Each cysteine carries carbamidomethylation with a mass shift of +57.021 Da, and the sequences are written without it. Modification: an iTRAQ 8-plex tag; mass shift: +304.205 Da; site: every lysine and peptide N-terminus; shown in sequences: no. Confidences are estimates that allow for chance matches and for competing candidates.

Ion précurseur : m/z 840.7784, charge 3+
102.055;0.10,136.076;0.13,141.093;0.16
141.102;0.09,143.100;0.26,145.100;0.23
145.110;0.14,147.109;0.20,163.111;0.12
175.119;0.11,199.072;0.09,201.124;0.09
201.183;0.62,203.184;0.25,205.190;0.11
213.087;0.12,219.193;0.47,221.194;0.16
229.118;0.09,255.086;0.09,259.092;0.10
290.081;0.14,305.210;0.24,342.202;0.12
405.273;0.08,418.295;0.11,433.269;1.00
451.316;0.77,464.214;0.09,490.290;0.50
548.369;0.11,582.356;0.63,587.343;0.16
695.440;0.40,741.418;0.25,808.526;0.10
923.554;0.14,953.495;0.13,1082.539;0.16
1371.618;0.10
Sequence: QGPPGPDECEILDIIMK
Assignment confidence: high
Mods: only the fixed ones | Error: -3.6 ppm | Share of listed intensity explained: 60% | Bond coverage: 12 of 16 | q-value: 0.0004 | Organism: Homo sapiens | Neutral mass: 2519.313 Da | Residues whose order the peaks leave open: P4-G5, P6-D7, C9-E10
Peak assignments:
mz,ion
433.269,b1
451.316,y1
582.356,y2
490.290,b2
695.440,y3
741.418,b5
305.210,whole tag
587.343,b3
1082.539,b8
923.554,y5
290.081,EC internal
953.495,b7
213.087,PD internal
342.202,ILD internal
1371.618,b10
808.526,y4
102.055,immonium E
229.118,LD internal
464.214,PPGPD internal
201.124,LD-CO internal
405.273,a1

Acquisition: The sample was prepared from Homo sapiens. Enzymatic digestion was performed using trypsin. The data come from Q Exactive.